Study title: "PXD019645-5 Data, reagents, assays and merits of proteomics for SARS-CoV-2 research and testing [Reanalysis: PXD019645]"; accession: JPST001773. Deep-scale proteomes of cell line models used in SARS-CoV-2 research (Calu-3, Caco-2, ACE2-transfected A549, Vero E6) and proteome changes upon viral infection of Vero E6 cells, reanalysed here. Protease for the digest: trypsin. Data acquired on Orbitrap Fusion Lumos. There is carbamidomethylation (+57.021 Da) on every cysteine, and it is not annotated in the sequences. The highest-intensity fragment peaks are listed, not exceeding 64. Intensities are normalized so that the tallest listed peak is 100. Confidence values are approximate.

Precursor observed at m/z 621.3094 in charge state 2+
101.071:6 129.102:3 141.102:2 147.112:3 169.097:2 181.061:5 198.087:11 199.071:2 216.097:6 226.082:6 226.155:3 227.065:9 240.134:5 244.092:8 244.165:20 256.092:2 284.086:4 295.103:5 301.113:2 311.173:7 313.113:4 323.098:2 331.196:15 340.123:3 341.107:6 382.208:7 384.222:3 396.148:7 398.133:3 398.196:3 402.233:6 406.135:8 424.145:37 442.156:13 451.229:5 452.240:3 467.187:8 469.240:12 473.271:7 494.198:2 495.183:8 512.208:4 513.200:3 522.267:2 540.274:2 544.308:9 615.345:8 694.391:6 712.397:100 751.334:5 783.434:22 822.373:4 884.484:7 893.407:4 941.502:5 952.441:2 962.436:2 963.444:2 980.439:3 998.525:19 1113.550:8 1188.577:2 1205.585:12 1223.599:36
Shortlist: {"QDGGTAPAAAASPK": "99%"}
Chemical formula: C51H84N16O20; Precursor mass error: -0.4 ppm; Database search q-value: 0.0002; Stretches of unproven order: none
Matched peaks: 101.071 (a1) | 129.102 (y1-H2O) | 141.102 (AP-CO internal) | 147.112 (y1) | 169.097 (AP internal) | 216.097 (a2) | 226.082 (b2-H2O) | 226.155 (y2-H2O) | 227.065 (b2-NH3) | 240.134 (APA internal) | 244.092 (b2) | 244.165 (y2) | 284.086 (b3-NH3) | 301.113 (b3) | 311.173 (APAA internal) | 331.196 (y3) | 340.123 (b4-H2O) | 341.107 (b4-NH3) | 382.208 (PAAAA internal) | 384.222 (y4-H2O) | 402.233 (y4) | 442.156 (b5-NH3) | 469.240 (PAAAAS internal) | 473.271 (y5) | 512.208 (b6-H2O) | 544.308 (y6) | 615.345 (y7) | 694.391 (y8-H2O) | 712.397 (y8) | 751.334 (b9-H2O) | 783.434 (y9) | 822.373 (b10-H2O) | 884.484 (y10) | 893.407 (b11-H2O) | 941.502 (y11) | 980.439 (b12-H2O) | 998.525 (y12) | 1113.550 (y13)